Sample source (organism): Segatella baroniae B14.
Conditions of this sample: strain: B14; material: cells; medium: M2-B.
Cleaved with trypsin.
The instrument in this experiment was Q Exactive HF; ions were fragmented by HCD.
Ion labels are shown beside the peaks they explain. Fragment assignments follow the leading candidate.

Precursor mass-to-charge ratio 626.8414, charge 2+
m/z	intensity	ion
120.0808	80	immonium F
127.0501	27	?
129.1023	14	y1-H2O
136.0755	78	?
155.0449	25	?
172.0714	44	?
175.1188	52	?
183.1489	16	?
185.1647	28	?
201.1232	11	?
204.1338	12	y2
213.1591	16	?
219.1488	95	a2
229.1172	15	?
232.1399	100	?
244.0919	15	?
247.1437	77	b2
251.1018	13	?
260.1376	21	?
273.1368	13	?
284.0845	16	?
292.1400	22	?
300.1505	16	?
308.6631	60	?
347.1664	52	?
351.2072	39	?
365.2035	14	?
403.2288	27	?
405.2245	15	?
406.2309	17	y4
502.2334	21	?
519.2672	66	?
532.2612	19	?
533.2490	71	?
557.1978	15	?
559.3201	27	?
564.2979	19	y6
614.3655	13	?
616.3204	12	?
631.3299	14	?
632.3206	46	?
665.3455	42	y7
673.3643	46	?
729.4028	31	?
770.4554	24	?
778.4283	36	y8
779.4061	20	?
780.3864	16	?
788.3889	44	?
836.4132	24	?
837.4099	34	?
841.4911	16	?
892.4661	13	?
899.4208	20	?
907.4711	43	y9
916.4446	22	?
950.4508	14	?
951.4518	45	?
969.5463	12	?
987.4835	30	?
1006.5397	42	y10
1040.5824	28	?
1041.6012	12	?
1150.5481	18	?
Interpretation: VFVELTSATTGK - 99%
Mods: none
Monoisotopic mass: 1251.6711 Da
Backbone bonds with an ion: 7 of 11
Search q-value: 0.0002
Protein: Putative lipoprotein (PBR_2082, D8DY46)
Stretches of unproven order: V1-F2, S7-A8, G11-K12
Apparently also in the isolation window: LVAGAAGVTAGIPR, 2+, precursor 626.87. Ions: y1 175.1188, b2 213.1591, y6 614.3655, y8 770.4554, y9 841.4911, y11 969.5463, y12 1040.5824